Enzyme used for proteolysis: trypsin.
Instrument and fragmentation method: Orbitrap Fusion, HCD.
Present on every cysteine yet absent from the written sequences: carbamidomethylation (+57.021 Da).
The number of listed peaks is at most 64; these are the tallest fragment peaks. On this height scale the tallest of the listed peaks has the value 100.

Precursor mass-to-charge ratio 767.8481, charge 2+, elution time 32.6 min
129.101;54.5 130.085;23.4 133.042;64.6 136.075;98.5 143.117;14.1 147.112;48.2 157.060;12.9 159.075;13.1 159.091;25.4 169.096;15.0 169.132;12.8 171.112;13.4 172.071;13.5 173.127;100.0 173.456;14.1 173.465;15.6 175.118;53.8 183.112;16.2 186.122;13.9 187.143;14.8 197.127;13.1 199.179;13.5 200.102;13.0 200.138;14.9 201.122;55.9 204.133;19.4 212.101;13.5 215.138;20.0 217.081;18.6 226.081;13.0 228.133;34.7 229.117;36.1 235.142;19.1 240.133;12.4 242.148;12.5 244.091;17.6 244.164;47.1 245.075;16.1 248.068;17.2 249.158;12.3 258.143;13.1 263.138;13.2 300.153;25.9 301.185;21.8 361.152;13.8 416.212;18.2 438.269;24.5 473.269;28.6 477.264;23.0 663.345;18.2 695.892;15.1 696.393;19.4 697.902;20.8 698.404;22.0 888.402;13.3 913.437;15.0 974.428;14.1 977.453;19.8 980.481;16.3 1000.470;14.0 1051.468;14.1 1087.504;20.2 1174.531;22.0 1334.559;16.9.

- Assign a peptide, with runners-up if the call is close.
  SICSSSSYWGSSVK, probability 99%

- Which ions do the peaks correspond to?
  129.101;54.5[y1-H2O] 130.085;23.4[y1-NH3] 133.042;64.6[immonium C(cam)] 136.075;98.5[immonium Y] 143.117;14.1[n/a] 147.112;48.2[y1] 157.060;12.9[n/a] 159.075;13.1[n/a] 159.091;25.4[immonium W] 169.096;15.0[n/a] 169.132;12.8[n/a] 171.112;13.4[n/a] 172.071;13.5[n/a] 173.127;100.0[a2] 173.456;14.1[n/a] 173.465;15.6[n/a] 175.118;53.8[n/a] 183.112;16.2[b2-H2O] 186.122;13.9[n/a] 187.143;14.8[n/a] 197.127;13.1[n/a] 199.179;13.5[n/a] 200.102;13.0[n/a] 200.138;14.9[n/a] 201.122;55.9[b2] 204.133;19.4[n/a] 212.101;13.5[n/a] 215.138;20.0[n/a] 217.081;18.6[n/a] 226.081;13.0[n/a] 228.133;34.7[n/a] 229.117;36.1[n/a] 235.142;19.1[n/a] 240.133;12.4[n/a] 242.148;12.5[n/a] 244.091;17.6[n/a] 244.164;47.1[n/a] 245.075;16.1[n/a] 248.068;17.2[n/a] 249.158;12.3[n/a] 258.143;13.1[n/a] 263.138;13.2[n/a] 300.153;25.9[n/a] 301.185;21.8[n/a] 361.152;13.8[b3] 416.212;18.2[n/a] 438.269;24.5[n/a] 473.269;28.6[n/a] 477.264;23.0[y5] 663.345;18.2[y6] 695.892;15.1[n/a] 696.393;19.4[n/a] 697.902;20.8[n/a] 698.404;22.0[n/a] 888.402;13.3[n/a] 913.437;15.0[y8] 974.428;14.1[n/a] 977.453;19.8[n/a] 980.481;16.3[n/a] 1000.470;14.0[y9] 1051.468;14.1[n/a] 1087.504;20.2[y10] 1174.531;22.0[y11] 1334.559;16.9[y12].

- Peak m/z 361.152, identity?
  m/z: 361.152 | Ion: b3 | Description: the first 3 residues (SIC), charge 1+

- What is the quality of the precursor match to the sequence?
  Theoretical m/z = 767.8458, thus error = +3.1 ppm.

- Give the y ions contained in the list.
  y1, y5, y6, y8, y9, y10, y11 and y12.